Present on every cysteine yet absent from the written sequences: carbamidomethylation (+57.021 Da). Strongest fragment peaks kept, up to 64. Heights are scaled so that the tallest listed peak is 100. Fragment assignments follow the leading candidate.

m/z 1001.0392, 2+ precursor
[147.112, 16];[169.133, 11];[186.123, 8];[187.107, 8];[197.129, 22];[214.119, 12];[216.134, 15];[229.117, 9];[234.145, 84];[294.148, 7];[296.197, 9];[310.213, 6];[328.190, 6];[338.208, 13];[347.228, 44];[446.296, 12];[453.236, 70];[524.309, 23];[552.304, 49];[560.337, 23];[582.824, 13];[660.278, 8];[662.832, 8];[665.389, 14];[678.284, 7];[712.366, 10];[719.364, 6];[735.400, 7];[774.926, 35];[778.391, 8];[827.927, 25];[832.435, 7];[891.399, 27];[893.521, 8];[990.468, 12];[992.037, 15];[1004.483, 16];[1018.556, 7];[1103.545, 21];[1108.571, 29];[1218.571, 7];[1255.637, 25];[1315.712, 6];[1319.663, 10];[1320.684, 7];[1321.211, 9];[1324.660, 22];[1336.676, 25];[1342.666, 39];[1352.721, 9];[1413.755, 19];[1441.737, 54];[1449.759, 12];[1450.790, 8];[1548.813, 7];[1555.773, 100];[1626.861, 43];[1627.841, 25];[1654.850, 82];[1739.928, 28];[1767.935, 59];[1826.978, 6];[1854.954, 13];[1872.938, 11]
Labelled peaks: 147.11 -> y1, 234.15 -> y2, 347.23 -> y3, 446.30 -> y4, 560.34 -> y5, 893.52 -> y8, 582.82 -> y10(2+), 1336.68 -> y12, 1449.76 -> y13, 774.93 -> y14(2+), 832.44 -> y15(2+), 338.21 -> b3, 453.24 -> b4, 552.30 -> b5, 665.39 -> b6, 1108.57 -> b10, 1255.64 -> b11, 1342.67 -> b12, 1441.74 -> b13, 1555.77 -> b14, 778.39 -> b14(2+), 1654.85 -> b15, 827.93 -> b15(2+), 1767.94 -> b16, 1854.95 -> b17, 216.13 -> y2-H2O, 1319.66 -> y12-NH3, 1324.66 -> b12-H2O, 662.83 -> b12-H2O(2+), 712.37 -> b13-H2O(2+), 197.13 -> a2, 310.21 -> a3, 524.31 -> a5, 1626.86 -> a15, 1739.93 -> a16, 1826.98 -> a17, 992.04 -> prec-H2O(2+), 186.12 -> internal VN-CO, 187.11 -> internal SV, 214.12 -> internal VN, 229.12 -> internal ID, 328.19 -> internal IDV
Best candidate: (pyro)-QLIDVIGDRDFSVNVISK
Confidence in the match: 99%
Modifications: cyclisation to pyroglutamate on the N-terminus
Molecular formula: C89H145N23O29
Theoretical neutral mass: 2000.0579 Da
Intensity explained: 82%
Backbone bonds with an ion: 13 of 17
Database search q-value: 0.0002
Source protein: Glucose-6-phosphate isomerase (pgi, B0MH85)
Residues: 127-144
Species: Anaerostipes caccae
Neutral mass: 2000.064 Da
Order not shown by the fragments: Q1-I3, G7-D8, R9-D10

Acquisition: Organisms in this study: Anaerostipes caccae and Pseudoramibacter alactolyticus. Experimental condition: material: cells; time: mid-exponential phase. Proteins were subjected to digestion with trypsin. Fragmentation by HCD; spectra measured on Q Exactive.